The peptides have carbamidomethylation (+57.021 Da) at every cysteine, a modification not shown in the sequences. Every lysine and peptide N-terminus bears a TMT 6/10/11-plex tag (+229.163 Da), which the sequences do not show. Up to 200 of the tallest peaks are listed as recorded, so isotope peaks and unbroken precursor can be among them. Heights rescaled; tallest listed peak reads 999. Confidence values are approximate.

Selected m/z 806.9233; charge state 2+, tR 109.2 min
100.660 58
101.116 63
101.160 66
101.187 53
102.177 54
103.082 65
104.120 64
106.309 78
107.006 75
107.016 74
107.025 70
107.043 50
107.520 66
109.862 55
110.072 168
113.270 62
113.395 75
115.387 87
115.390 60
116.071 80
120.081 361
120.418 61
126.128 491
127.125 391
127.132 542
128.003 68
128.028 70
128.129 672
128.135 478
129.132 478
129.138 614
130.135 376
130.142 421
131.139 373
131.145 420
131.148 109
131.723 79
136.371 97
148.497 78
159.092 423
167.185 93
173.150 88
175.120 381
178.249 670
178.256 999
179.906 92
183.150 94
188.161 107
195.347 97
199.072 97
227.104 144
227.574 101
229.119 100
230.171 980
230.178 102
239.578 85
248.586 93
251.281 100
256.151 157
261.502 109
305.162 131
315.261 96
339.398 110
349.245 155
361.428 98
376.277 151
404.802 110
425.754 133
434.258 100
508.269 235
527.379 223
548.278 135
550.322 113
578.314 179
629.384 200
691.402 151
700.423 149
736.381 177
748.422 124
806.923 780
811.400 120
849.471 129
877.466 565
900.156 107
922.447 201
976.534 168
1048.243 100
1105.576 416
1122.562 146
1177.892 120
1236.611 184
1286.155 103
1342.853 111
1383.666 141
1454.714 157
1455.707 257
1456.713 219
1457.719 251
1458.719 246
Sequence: FNSLGEVEWFR (prob. 0.99)
Taxon: Desulfitobacterium hafniense; Observed mass: 1611.832 Da
Peak assignments: imm F at 120.081 | reporter ion at 126.128 | reporter ion at 127.125 | reporter ion at 127.132 | reporter ion at 128.129 | reporter ion at 128.135 | reporter ion at 129.132 | reporter ion at 129.138 | reporter ion at 130.135 | reporter ion at 130.142 | reporter ion at 131.139 | reporter ion at 131.145 | reporter ion at 131.148 | imm W at 159.092 | y1 at 175.120 | whole tag at 230.171 | y2-NH3 at 305.162 | a1 at 349.245 | y3 at 508.269 | a3 at 550.322 | b3 at 578.314 | b4 at 691.402 | y5 at 736.381 | b5 at 748.422 | parent++ at 806.923 | a6 at 849.471 | b6 at 877.466 | y7 at 922.447 | b7 at 976.534 | b8 at 1105.576 | y9 at 1122.562 | y10 at 1236.611

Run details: The sample material stems from Desulfitobacterium hafniense DCB-2. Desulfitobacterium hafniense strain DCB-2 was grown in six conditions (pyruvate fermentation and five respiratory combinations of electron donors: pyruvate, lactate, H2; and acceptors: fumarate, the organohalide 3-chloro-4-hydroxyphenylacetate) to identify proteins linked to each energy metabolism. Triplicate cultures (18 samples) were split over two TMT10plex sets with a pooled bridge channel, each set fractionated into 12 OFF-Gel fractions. Sample details: strain: DCB-2; material: cells; extract: OFF-Gel peptide fraction; fraction: 02. The protease used was trypsin. Note that the data were acquired on Orbitrap Fusion Lumos with HCD fragmentation.